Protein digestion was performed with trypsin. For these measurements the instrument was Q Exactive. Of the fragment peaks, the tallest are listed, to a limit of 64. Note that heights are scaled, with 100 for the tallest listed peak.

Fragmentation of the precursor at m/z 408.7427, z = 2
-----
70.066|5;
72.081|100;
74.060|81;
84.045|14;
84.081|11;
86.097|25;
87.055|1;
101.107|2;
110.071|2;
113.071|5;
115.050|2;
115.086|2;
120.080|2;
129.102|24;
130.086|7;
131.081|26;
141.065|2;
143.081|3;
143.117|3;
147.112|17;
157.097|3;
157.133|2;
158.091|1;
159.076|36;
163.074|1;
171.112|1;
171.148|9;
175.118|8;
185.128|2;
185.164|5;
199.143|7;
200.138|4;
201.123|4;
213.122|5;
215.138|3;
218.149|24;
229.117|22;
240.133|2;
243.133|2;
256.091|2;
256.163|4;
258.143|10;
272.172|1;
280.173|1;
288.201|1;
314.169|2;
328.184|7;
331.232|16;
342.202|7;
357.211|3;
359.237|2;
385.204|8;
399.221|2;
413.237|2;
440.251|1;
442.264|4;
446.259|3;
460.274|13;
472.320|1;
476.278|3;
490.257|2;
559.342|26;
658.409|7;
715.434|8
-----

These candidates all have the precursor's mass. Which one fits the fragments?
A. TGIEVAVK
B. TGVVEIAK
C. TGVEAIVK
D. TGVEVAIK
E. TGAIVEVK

B
The b and y ions that match come to 4 for A, 11 for B, 7 for C, 8 for D and 5 for E.

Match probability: 99%
Peaks accounted for: 147.11: y1 | 218.15: y2 | 331.23: y3 | 460.27: y4 | 559.34: y5 | 280.17: y5^2 | 658.41: y6 | 715.43: y7 | 159.08: b2 | 258.14: b3 | 357.21: b4 | 129.10: y1-H2O | 130.09: y1-NH3 | 200.14: y2-H2O | 201.12: y2-NH3 | 442.26: y4-H2O | 141.07: b2-H2O | 240.13: b3-H2O | 74.06: a1 | 131.08: a2 | 157.10: internal GV | 157.13: internal IA-CO | 171.15: internal VV-CO | 185.13: internal IA | 199.14: internal VV | 215.14: internal EI-CO | 229.12: internal VE | 243.13: internal EI | 256.16: internal GVV | 314.17: internal EIA | 328.18: internal VVE | 342.20: internal VEI | 385.20: internal GVVE | 413.24: internal VEIA | 72.08: immonium V | 84.05: immonium E-H2O | 84.08: immonium K-NH3 | 86.10: immonium L/I | 101.11: immonium K